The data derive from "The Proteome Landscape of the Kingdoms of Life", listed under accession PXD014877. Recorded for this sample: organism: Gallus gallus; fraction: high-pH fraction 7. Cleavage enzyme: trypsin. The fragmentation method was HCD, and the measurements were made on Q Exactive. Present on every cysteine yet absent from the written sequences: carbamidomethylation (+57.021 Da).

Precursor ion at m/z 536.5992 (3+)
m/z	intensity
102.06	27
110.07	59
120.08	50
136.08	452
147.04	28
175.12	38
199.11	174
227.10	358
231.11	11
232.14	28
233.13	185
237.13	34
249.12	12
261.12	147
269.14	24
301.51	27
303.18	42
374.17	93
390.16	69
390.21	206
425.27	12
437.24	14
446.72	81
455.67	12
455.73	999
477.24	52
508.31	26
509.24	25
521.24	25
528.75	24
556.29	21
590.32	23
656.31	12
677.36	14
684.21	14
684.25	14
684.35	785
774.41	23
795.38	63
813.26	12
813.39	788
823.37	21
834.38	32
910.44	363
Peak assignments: 175.12 (y1+) | 232.14 (y2+) | 477.24 (y5+) | 590.32 (y6+) | 677.36 (y7+) | 774.41 (y8+) | 556.29 (b5+) | 834.38 (b7+) | 110.07 (H immonium) | 120.08 (F immonium) | 136.08 (Y immonium)
Hits:
- HGITFYDPSLGTSGR (0.90)
Modifications: none
Formula: C71H106N20O23
Monoisotopic mass: 1606.7740 Da
Protein: URB1 ribosome biosis homolog (URB1, A0A8V0Y8Q5)
Position in protein: 318-332
Species: Gallus gallus
Precursor neutral mass: 1606.776 Da
Residues whose order the peaks leave open: H1-F5, Y6-D7, G11-S13